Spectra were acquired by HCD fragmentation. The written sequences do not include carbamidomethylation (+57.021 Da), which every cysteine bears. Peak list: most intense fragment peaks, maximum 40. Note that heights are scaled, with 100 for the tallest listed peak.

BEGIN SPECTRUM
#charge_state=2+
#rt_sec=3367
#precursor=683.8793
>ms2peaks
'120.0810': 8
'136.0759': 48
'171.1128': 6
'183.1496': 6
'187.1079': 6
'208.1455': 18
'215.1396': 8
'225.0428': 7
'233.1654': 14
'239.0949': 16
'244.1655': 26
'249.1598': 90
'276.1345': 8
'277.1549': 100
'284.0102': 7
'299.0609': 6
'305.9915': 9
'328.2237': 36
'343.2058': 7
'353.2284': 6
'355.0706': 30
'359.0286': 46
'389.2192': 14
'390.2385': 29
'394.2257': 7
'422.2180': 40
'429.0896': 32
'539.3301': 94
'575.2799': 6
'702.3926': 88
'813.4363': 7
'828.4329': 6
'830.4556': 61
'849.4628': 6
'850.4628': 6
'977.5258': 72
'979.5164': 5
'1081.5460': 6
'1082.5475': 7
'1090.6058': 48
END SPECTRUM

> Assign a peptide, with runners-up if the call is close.
LYLFQYPVRPA (confident)

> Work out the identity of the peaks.
187.1079 → y2
343.2058 → y3
539.3301 → y5
702.3926 → y6
830.4556 → y7
977.5258 → y8
1090.6058 → y9
277.1549 → b2
390.2385 → b3
828.4329 → b6
249.1598 → a2
276.1345 → int. FQ
353.2284 → int. PVR
389.2192 → int. LFQ
120.0810 → F immonium
136.0759 → Y immonium